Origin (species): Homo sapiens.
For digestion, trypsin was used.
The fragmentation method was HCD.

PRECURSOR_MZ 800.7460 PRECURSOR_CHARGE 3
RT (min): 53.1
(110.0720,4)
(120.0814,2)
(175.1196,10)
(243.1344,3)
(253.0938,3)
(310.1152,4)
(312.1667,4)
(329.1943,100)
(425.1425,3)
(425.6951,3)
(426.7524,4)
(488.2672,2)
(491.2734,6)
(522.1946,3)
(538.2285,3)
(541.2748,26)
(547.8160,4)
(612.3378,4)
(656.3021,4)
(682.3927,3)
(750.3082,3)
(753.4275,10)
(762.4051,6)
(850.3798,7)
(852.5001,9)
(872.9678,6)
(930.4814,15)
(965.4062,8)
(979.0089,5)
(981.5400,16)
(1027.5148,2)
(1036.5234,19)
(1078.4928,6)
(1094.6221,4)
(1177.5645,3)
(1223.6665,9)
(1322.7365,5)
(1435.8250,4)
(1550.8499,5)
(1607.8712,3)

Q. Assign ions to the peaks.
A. 175.12 is y1 +R, 329.19 is y3 +PG, 541.27 is y5 +PD, 656.30 is y6 +D, 850.38 is y8 +GH, 425.70 is y8²⁺, 965.41 is y9 +D, 1078.49 is y10 +L, 1177.56 is y11 +V, 762.41 is y21³⁺, 682.39 is b6, 753.43 is b7 +A, 852.50 is b8 +V, 426.75 is b8²⁺, 981.54 is b9 +E, 491.27 is b9²⁺, 1094.62 is b10 +L, 547.82 is b10²⁺, 1223.67 is b11 +E, 612.34 is b11²⁺, 1322.74 is b12 +V, 1435.83 is b13 +L, 1550.85 is b14 +D, 1607.87 is b15 +G, 872.97 is b16²⁺ +H, 930.48 is b17²⁺ +D, 979.01 is b18²⁺ +P, 1036.52 is b19²⁺ +D, 312.17 is y3-NH3, 1027.51 is b19-H2O²⁺, 243.13 is internal-EL, 253.09 is internal-HD, 310.12 is internal-DGH, 425.14 is internal-DGHD, 110.07 is Imm-H

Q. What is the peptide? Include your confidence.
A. DVRTPLAVELEVLDGHDPDPGR
Posterior probability: 0.99
Close rivals: none found